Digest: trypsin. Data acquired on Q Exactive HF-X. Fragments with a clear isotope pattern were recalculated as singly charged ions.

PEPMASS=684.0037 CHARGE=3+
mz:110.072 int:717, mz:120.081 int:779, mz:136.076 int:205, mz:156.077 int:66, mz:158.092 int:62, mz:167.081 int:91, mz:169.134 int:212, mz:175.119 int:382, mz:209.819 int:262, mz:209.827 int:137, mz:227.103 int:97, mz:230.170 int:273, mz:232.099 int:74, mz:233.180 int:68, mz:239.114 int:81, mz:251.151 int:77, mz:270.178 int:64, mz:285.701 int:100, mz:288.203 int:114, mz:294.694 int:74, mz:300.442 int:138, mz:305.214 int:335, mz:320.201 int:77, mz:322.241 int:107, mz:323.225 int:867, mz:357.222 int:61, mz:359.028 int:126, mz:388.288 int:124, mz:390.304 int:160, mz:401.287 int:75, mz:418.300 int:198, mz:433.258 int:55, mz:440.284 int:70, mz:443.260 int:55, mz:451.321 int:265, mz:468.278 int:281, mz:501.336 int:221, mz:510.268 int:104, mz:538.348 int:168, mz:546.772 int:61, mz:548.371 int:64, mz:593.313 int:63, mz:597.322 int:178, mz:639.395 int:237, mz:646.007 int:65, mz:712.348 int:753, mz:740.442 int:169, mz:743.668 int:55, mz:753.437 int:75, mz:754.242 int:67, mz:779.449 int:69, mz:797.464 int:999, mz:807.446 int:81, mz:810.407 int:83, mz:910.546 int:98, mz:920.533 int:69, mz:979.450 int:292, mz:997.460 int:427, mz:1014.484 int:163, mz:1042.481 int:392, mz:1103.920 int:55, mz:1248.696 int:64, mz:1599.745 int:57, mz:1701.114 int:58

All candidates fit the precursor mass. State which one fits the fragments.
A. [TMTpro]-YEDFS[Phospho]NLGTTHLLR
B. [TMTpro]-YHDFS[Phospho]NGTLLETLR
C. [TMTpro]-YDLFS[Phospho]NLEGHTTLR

Option A, [TMTpro]-YEDFS[Phospho]NLGTTHLLR. Matched ions (b and y): 12 for A, 3 for B and 3 for C.

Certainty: 99%
Assignments: 175.119 y1; 288.203 y2; 401.287 y3; 538.348 y4; 639.395 y5; 320.201 y5²⁺; 740.442 y6; 797.464 y7; 910.546 y8; 468.278 b1; 597.322 b2; 712.348 b3; 158.092 y1-NH3; 779.449 y7-H2O; 1042.481 b6-H3PO4; 440.284 a1; 239.114 internal TH; 251.151 internal HL; 110.072 Imm-H; 120.081 Imm-F; 136.076 Imm-Y; 305.214 cleaved tag